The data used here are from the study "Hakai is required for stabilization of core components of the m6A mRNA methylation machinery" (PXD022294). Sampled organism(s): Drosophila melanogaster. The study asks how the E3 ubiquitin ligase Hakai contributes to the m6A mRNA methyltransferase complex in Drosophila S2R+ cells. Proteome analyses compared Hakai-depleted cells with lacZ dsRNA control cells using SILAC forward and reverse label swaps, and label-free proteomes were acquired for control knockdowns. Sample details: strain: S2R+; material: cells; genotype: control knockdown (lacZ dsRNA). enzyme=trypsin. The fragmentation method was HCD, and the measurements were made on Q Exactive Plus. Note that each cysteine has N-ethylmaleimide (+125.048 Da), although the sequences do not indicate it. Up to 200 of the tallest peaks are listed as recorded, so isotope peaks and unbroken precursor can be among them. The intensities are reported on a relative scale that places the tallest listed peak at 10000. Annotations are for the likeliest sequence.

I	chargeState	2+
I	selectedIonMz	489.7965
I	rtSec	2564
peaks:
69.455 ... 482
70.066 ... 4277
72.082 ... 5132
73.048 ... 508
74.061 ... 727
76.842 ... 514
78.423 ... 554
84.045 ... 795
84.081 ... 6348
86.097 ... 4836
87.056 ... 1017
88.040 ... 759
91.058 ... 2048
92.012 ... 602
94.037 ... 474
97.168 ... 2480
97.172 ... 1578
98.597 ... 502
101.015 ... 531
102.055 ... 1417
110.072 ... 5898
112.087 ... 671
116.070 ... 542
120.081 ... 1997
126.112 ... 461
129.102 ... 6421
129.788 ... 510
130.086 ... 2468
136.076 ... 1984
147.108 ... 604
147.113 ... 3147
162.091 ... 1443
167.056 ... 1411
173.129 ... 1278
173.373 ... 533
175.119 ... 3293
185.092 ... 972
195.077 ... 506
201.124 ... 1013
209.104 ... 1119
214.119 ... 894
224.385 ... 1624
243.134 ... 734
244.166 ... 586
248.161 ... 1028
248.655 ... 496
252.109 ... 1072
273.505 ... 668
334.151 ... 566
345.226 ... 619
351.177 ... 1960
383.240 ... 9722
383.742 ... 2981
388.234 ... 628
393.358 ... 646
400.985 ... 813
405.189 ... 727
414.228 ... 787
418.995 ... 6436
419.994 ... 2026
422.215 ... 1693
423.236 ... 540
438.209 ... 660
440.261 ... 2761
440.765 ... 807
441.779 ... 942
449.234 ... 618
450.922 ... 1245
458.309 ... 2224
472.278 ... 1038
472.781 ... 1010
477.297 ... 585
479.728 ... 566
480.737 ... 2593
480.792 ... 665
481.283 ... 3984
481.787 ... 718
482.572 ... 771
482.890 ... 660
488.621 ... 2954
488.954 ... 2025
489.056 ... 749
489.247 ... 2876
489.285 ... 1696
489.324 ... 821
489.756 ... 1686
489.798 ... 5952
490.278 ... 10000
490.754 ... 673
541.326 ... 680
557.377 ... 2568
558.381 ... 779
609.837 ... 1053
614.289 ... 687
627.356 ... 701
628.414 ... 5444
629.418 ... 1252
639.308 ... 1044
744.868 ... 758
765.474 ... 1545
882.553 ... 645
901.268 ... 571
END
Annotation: 175.12 y1, 345.23 y3, 458.31 y4, 557.38 y5, 628.41 y6, 765.47 y7, 383.24 y7++, 440.26 y8++, 214.12 b2, 351.18 b3, 422.22 b4, 334.15 b3-NH3, 405.19 b4-NH3, 480.79 prec-H2O++, 481.28 prec-NH3++, 489.80 prec++, 72.08 immonium V, 86.10 immonium L/I, 87.06 immonium N, 110.07 immonium H, 112.09 immonium R-NH3, 383.74 y7++ isotope, 440.77 y8++ isotope, 481.79 prec-NH3++ isotope, 558.38 y5 isotope, 629.42 y6 isotope
Best candidate: VNHAVLVAR
Confidence in the match: near certain
Lower-ranked matches: nothing close
Chemical formula: C43H75N15O11; Monoisotopic mass: 977.5770 Da; Explained intensity: 39%; Cleavages seen: 7 of 8; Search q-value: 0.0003